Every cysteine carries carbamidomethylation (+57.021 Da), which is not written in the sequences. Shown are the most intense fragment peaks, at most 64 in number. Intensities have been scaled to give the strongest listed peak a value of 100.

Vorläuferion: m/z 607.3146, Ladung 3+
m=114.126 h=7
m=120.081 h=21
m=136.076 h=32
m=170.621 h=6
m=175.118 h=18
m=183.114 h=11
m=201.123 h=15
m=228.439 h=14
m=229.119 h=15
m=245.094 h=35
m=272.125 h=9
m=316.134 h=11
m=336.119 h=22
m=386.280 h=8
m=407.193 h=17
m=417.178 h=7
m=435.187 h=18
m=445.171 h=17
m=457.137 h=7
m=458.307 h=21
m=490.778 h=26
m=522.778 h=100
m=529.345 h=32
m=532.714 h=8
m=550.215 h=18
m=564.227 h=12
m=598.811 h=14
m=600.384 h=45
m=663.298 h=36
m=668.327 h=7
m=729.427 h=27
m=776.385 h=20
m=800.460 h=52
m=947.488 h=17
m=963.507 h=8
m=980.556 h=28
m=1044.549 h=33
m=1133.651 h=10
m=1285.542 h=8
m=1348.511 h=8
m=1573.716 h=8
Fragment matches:
immonium Y	136.076
y1	175.118
a2	201.123
b2	229.119
internal PM(+15.99)	245.094
internal GDV	272.125
internal PM(+15.99)A	316.134
internal DYG	336.119
internal YGDV	435.187
internal PM(+15.99)AE	445.171
y4	458.307
y10-CH4SO^2	490.778
y10^2	522.778
y5	529.345
b5	564.227
y6	600.384
b6	663.298
y7	729.427
b7	776.385
y8	800.460
y9	947.488
y10-CH4SO	980.556
y10	1044.549
Top candidate: LDYGDVIPM(+15.99)AEAAGIIR
Confidence: 0.99
Elemental formula: C80H130N20O26S
Theoretical neutral mass: 1818.9186 Da
Mass error: +1.9 ppm
Bond coverage: 11 of 16
Precursor neutral mass: 1818.922 Da

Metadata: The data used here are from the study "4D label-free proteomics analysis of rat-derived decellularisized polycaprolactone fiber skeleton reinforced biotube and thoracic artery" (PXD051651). Sample species: Rattus norvegicus. Sample details: material: decellularized polycaprolactone fiber reinforced biotube. Digested with trypsin. Spectra were acquired by HCD fragmentation; the instrument was Orbitrap Fusion.